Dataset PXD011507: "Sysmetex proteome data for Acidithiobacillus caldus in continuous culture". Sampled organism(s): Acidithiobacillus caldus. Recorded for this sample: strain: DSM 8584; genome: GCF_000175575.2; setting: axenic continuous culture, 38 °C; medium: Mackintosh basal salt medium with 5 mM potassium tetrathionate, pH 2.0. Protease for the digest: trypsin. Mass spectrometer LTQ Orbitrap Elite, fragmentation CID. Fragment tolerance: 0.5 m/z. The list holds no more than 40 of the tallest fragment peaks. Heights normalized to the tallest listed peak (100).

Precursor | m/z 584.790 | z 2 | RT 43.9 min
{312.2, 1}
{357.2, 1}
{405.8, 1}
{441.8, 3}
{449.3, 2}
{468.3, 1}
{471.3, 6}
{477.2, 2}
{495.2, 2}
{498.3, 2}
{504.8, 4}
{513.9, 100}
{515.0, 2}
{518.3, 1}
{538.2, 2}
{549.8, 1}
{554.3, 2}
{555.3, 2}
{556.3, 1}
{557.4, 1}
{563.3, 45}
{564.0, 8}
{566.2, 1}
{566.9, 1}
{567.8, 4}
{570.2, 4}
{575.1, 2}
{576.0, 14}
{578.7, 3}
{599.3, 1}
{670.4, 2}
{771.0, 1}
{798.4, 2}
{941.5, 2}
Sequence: [Carbamyl]-VPMQATWHR [highly likely, 85%]; else another sequence or form [less likely, 15%]
Modified residues: carbamylation on the N-terminus | Molecular formula: C51H77N17O13S | Monoisotopic mass: 1167.5607 Da | Explained intensity: 57% | Residues whose order the peaks leave open: P2-A5, T6-R9
Explained peaks: a_4+ at 471.3, y_8-H2O++ at 504.8, y_8++ at 513.9, b_5+ at 570.2, precursor-H2O++ at 576.0